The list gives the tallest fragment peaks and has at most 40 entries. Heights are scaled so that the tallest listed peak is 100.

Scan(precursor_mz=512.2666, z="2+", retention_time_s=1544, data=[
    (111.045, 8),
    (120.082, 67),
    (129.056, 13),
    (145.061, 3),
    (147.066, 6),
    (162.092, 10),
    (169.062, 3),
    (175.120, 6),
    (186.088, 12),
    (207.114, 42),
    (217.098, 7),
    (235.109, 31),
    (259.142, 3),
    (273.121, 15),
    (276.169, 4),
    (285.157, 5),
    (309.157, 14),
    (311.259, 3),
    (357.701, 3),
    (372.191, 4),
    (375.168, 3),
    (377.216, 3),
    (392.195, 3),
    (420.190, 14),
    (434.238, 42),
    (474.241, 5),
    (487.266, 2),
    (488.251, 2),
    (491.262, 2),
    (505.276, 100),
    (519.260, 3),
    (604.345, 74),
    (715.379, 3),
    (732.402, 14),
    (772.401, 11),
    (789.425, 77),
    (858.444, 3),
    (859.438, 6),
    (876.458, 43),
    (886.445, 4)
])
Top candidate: FSGQVAGTTR
Assignment confidence: 0.99
Alternatives: none
Formula: C43H70N14O15
Monoisotopic mass: 1022.5145 Da
Bonds covered: 9 of 9
Protein match: Chemokine-like protein TAFA-3 (TAFA3, Q7Z5A8)
Organism: Homo sapiens
Neutral mass: 1022.519 Da
Residues whose order the peaks leave open: none
Ion assignments: 120.082 F immonium, 145.061 int SG, 175.120 y(1), 186.088 int GQ, 207.114 a(2), 217.098 b(2)-H2O, 235.109 b(2), 259.142 y(2)-NH3, 273.121 int SGQ, 276.169 y(2), 285.157 int GQV, 357.701 y(7)-H2O++, 372.191 int SGQV, 377.216 y(3), 392.195 a(4), 420.190 b(4), 434.238 y(4), 487.266 y(5)-H2O, 488.251 y(5)-NH3, 491.262 a(5), 505.276 y(5), 519.260 b(5), 604.345 y(6), 715.379 y(7)-NH3, 732.402 y(7), 772.401 y(8)-NH3, 789.425 y(8), 858.444 y(9)-H2O, 859.438 y(9)-NH3, 876.458 y(9)

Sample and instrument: The sample analysed here came from Homo sapiens. MS2 fragmentation method: HCD.